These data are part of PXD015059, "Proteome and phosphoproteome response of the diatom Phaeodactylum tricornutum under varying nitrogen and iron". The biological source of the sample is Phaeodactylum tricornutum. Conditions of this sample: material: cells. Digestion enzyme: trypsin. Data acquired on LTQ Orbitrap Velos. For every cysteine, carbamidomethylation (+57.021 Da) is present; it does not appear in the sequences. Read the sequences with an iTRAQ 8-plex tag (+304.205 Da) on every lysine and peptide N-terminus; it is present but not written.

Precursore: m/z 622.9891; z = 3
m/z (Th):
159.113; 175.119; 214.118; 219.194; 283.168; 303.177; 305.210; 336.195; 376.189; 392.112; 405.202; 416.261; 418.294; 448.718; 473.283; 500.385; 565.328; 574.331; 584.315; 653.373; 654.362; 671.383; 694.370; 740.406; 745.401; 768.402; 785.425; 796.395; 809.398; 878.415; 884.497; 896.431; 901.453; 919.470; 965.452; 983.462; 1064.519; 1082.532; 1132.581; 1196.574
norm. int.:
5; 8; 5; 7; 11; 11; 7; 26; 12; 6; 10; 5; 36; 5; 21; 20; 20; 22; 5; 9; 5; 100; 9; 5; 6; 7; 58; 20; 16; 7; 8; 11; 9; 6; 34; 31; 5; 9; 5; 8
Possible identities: {"LM[+15.9949]EDSSVNPTGLGAR": "99%"}
Elemental formula: C70[13C]7H131N22[15N]O28S
Monoisotopic mass: 1865.9460 Da
Explained intensity: 82%
Cleavages seen: 13 of 14
Organism: Phaeodactylum tricornutum
Observed mass: 1865.945 Da
Order taken from the database: G13-A14
Fragment annotation: 175.119 -> y1 +R, 303.177 -> y3 +GA, 416.261 -> y4 +L, 473.283 -> y5 +G, 574.331 -> y6 +T, 671.383 -> y7 +P, 336.195 -> y7++, 785.425 -> y8 +N, 884.497 -> y9 +V, 418.294 -> b1 +L, 565.328 -> b2 +M[+15.9949], 694.370 -> b3 +E, 809.398 -> b4 +D, 896.431 -> b5 +S, 983.462 -> b6 +S, 1082.532 -> b7 +V, 1196.574 -> b8 +N, 653.373 -> y7-H2O, 654.362 -> y7-NH3, 768.402 -> y8-NH3, 745.401 -> b4-CH4SO, 878.415 -> b5-H2O, 919.470 -> b6-CH4SO, 965.452 -> b6-H2O, 1064.519 -> b7-H2O, 1132.581 -> b8-CH4SO, 214.118 -> int VN, 392.112 -> int M[+15.9949]ED, 305.210 -> intact tag